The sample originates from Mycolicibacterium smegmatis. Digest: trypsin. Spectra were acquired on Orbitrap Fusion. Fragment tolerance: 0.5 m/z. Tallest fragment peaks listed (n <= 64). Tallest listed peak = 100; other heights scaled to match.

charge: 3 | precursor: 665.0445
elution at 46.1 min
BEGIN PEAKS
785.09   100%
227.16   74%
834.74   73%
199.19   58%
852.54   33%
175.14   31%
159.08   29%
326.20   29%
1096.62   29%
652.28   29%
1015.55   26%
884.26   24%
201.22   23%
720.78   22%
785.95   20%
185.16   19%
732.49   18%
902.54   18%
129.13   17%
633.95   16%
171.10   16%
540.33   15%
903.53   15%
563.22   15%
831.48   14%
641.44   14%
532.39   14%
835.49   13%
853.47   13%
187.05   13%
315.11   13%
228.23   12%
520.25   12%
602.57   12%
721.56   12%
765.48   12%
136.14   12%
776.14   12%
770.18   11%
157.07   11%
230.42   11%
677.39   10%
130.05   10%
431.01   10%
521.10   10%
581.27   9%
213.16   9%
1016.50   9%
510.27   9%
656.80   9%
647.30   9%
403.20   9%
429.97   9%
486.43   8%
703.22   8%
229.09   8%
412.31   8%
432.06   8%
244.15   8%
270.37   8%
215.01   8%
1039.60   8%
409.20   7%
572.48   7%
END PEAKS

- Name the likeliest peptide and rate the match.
  LLVVGASSGIGHAVAESAAKR
Certainty: high, 99%
Lower-ranked matches: none

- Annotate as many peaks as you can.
  y_1 at 175.14 | a_2 at 199.19 | b_2 at 227.16 | b_3 at 326.20 | y_10^2+ at 520.25 | y_5 at 532.39 | y_13^2+ at 633.95 | y_14^2+ at 677.39 | y_15^2+ at 720.78 | y_7 at 732.49 | y_17^2+ at 785.09 | y_8 at 831.48 | y_18^2+ at 834.74 | y_19^2+ at 884.26 | y_9 at 902.54 | y_10 at 1039.60 | y_11 at 1096.62

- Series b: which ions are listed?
  b2 and b3.

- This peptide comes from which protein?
  Clavaldehyde dehydrogenase (MSMEG_4742, A0R1G3), residues 13 to 33.